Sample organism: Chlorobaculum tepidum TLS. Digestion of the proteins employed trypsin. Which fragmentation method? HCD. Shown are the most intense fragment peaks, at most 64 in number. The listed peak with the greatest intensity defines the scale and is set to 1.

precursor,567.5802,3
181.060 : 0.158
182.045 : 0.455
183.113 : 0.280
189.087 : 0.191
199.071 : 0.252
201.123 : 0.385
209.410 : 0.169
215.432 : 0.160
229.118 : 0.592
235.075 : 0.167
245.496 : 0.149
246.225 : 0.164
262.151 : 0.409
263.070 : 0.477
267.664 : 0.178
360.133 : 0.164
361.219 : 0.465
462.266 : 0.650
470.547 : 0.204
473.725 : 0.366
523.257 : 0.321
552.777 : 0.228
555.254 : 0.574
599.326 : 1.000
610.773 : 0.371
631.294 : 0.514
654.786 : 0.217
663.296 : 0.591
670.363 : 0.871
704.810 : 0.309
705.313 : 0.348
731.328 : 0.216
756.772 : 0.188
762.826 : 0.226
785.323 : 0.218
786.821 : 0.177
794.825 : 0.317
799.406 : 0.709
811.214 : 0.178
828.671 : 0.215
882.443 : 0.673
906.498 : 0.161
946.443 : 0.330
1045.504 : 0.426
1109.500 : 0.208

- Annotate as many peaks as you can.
  201.123: a2
229.118: b2
235.075: internal M[Oxidation]S
262.151: y2
263.070: internal DM[Oxidation]
361.219: y3
462.266: y4
473.725: y8^2
523.257: y9-CH4SO^2
555.254: y9^2
599.326: y5
610.773: y10-H2O^2
631.294: y11-CH4SO^2
654.786: y11-NH3^2
663.296: y11^2
670.363: y6
785.323: y13-H2O^2
799.406: y7
882.443: y8-CH4SO
946.443: y8
1045.504: y9-CH4SO
1109.500: y9

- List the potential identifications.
  IDM[Oxidation]SEYM[Oxidation]EAHTVSR (0.99)

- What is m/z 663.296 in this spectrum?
  It is y11^2 at m/z 663.296: the last 11 residues (SEYMEAHTVSR), charge 2+.

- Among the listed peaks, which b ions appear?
  b2.

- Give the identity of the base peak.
  That's y5 at m/z 599.326, in other words the last 5 residues (HTVSR), charge 1+.